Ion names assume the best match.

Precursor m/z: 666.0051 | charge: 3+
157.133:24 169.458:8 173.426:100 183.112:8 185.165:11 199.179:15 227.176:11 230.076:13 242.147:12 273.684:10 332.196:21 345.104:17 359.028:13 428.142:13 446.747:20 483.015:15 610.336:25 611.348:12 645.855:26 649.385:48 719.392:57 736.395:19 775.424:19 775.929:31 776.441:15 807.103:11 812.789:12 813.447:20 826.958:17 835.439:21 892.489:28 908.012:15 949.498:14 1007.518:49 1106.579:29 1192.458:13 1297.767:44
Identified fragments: {"736.395": "y5", "892.489": "y7 +GV", "446.747": "y7^2", "1007.518": "y8 +D", "1106.579": "y9 +V", "610.336": "y10^2 +L", "645.855": "y11^2 +A", "719.392": "y12^2 +F", "775.929": "y13^2 +L", "230.076": "b3 +GGD", "345.104": "b4 +D", "428.142": "b5-H2O", "332.196": "LFA internal"}
Best candidate: GGDDTLFALVDGVVK[Carboxymethyl]FER
Confidence: favoured

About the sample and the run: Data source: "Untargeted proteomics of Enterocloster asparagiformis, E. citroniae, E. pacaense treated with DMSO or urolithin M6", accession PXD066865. The sample: material: cell lysate; treatment: vehicle (DMSO); time: 4 h. The sample was digested using trypsin. Acquisition instrument: Orbitrap Fusion.